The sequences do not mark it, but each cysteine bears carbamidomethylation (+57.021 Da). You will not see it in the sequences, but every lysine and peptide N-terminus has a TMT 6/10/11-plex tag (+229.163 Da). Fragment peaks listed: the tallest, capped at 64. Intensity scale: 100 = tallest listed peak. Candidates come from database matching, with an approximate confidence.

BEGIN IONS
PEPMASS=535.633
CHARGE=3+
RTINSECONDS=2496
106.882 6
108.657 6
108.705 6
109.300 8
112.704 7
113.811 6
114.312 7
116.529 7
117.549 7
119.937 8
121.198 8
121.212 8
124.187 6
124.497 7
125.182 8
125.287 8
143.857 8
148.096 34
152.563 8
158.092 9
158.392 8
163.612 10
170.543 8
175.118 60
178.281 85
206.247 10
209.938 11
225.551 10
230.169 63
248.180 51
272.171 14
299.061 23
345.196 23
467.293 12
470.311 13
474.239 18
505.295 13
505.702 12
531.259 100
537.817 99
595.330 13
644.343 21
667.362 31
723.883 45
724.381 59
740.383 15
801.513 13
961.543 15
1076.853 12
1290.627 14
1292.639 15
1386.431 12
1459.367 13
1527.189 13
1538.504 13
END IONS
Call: GEDICTAKPR - 99%
Modifications: only the fixed ones; Monoisotopic mass: 1603.8758 Da; Observed mass: 1603.877 Da; Peptide ends: one end was not made by the enzyme; Stretches of unproven order: G1-E2, T6-K8
Fragment assignments: y1-NH3 158.092 | y1 175.118 | whole tag 230.169 | y2 272.171 | b3 531.259 | y7^2+ 537.817 | y8^2+ 595.330 | b4 644.343 | b8^2+ 667.362 | y5 801.513 | y6 961.543

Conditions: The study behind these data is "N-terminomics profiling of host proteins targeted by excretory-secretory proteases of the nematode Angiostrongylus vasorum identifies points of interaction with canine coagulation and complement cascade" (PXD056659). Organisms in this study: Canis lupus familiaris and Angiostrongylus vasorum. The sample: material: serum; health: healthy; tmt channels: Angiostrongylus vasorum ESP-treated and PBS control, 5 dogs each; extract: post-polymer N-terminal peptides (TAILS). enzyme=trypsin. Spectra were acquired by HCD fragmentation; the instrument was Orbitrap Fusion Lumos.